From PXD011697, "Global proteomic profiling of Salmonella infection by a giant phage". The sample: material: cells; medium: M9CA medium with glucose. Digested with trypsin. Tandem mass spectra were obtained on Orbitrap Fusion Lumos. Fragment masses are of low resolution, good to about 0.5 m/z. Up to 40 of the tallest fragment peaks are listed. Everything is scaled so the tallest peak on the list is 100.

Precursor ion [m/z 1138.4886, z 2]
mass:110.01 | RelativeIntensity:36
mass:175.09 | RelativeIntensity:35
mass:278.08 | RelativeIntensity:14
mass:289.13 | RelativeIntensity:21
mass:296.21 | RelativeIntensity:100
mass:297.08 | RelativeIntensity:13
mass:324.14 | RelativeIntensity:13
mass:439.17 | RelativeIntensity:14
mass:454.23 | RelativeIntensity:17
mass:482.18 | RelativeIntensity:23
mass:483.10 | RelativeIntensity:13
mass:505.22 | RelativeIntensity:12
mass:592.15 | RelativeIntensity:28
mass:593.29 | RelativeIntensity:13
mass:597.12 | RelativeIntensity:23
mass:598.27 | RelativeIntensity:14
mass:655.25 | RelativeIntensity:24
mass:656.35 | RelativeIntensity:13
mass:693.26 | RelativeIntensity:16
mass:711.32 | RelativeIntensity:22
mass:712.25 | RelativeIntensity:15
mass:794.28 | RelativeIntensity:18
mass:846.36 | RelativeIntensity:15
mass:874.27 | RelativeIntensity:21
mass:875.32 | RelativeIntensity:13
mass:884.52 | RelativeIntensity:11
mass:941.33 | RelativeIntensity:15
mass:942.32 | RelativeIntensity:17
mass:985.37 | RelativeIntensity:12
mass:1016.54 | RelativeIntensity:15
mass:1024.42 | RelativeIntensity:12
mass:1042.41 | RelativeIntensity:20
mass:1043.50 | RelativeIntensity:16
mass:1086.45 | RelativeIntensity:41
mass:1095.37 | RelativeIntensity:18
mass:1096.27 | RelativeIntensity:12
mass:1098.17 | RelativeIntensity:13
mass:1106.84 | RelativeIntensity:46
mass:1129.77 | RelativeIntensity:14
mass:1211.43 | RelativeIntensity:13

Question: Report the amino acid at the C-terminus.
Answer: Arginine, symbol R.

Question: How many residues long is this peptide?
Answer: 19 residues.

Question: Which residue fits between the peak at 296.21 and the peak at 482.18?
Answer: With a residue mass of 186.08, tryptophan (W) matches the gap of 185.97.

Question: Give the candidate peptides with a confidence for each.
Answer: TGHWDNYKDAM(+15.99)FTTSSENR (prob. 0.99)

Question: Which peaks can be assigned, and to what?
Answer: 110.01 [immonium H], 175.09 [y1], 278.08 [b3-H2O], 289.13 [y2], 296.21 [b3], 454.23 [a4], 482.18 [b4], 505.22 [y4], 592.15 [y5], 593.29 [y5 isotope], 597.12 [b5], 693.26 [y6 or b6-H2O], 711.32 [b6], 794.28 [y7], 846.36 [a7], 874.27 [b7], 875.32 [b7 isotope], 941.33 [y8], 985.37 [b8-NH3], 1129.77 [precursor-H2O++]

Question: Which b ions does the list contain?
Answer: b3, b4, b5, b6 and b7.